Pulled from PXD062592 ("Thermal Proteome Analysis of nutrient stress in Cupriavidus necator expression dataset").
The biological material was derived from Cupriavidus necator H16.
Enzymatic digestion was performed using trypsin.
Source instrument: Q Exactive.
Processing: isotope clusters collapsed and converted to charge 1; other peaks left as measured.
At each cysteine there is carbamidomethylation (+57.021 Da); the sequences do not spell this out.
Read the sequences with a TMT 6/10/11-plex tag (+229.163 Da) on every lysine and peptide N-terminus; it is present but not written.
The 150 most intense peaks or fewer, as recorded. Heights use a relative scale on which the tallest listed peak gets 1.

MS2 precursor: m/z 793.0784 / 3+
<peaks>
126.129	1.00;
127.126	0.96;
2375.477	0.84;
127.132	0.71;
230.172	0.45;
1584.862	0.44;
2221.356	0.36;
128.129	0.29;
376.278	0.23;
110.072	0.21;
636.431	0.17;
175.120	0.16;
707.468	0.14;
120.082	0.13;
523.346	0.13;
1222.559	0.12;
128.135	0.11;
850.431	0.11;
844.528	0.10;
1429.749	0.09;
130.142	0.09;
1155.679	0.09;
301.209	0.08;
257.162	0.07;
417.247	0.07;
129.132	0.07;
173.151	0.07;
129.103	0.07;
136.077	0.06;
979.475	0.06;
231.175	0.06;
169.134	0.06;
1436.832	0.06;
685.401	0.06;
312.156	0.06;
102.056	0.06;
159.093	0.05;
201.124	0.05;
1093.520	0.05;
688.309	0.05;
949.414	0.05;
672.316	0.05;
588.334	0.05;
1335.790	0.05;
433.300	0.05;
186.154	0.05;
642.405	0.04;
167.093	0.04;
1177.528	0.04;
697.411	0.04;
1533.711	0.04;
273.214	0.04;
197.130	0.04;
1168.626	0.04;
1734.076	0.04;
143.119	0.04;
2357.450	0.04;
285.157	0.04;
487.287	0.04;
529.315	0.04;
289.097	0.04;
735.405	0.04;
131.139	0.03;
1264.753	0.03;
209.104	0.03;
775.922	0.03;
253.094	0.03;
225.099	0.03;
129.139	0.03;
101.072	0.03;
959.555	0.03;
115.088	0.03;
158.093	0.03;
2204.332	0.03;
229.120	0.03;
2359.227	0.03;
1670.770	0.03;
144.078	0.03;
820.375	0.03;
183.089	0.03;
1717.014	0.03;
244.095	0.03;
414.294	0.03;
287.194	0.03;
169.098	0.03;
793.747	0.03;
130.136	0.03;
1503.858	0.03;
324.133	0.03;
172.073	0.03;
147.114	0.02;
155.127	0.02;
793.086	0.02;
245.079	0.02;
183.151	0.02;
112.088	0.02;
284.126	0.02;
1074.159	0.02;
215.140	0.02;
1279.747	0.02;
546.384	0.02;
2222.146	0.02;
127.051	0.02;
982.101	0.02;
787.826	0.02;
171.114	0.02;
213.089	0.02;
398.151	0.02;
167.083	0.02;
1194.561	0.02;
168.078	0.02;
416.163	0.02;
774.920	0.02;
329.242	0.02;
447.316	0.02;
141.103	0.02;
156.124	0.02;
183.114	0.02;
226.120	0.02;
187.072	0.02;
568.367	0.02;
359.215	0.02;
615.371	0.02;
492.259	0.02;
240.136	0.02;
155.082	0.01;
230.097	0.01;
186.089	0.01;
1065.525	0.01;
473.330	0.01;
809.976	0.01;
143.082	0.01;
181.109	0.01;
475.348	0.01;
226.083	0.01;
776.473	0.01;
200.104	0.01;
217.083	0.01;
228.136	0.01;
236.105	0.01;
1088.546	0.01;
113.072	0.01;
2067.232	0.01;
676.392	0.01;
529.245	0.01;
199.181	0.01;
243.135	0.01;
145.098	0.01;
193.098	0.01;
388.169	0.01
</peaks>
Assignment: AWTFDENEPVDHALFK - very high
Precursor error: -0.9 ppm; Cleavages seen: 14 of 15
Identified fragments: 376.278 = y1, 523.346 = y2, 636.431 = y3, 707.468 = y4, 844.528 = y5, 959.555 = y6, 1155.679 = y8, 301.209 = b1, 487.287 = b2, 588.334 = b3, 735.405 = b4, 850.431 = b5, 979.475 = b6, 1093.520 = b7, 1222.559 = b8, 1533.711 = b11, 1670.770 = b12, 273.214 = a1, 1065.525 = a7, 1194.561 = a8, 793.086 = prec³⁺, 312.156 = internal PVD, 324.133 = internal DHA, 102.056 = imm. E, 110.072 = imm. H, 120.082 = imm. F, 159.093 = imm. W, 230.172 = tag ion, 126.129 = reporter, 127.126 = reporter, 127.132 = reporter, 128.129 = reporter, 128.135 = reporter, 129.132 = reporter, 129.139 = reporter, 130.136 = reporter, 130.142 = reporter, 131.139 = reporter, 231.175 = tag ion iso1